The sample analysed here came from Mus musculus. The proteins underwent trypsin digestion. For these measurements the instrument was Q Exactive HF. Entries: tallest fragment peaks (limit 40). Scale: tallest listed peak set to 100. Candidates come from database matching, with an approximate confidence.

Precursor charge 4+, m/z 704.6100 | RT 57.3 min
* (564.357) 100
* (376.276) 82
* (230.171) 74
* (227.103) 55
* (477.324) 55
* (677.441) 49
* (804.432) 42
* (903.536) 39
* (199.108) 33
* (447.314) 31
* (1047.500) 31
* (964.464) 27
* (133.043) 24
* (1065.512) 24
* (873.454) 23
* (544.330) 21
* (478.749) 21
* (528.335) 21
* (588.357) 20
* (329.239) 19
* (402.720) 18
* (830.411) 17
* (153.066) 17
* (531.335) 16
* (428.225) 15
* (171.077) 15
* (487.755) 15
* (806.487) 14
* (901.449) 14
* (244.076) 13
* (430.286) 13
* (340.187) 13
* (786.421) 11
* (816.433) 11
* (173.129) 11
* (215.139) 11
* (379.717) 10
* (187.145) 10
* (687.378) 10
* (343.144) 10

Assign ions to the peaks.
y1 +K(+229.16) 376.276, y2 +T 477.324, y3 +S 564.357, y4 +L 677.441, y5 +E 806.487, y6 +P 903.536, b1 +(+229.16)-V 329.239, b2 +T 430.286, b3 +T 531.335, b4 +G 588.357, b6 +DT 804.432, b7 +C(+57.02) 964.464, b8 +T 1065.512, b6-H2O 786.421, b8-H2O 1047.500, internal TL-CO 187.145, internal TP 199.108, internal TL 215.139, internal PE 227.103, internal PEL 340.187, imm. C(cam) 133.043, whole tag 230.171

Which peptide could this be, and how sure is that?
{"(+229.16)-VTTGDTC(+57.02)TLEC(+57.02)TVSGTPELSTK(+229.16)": 0.99}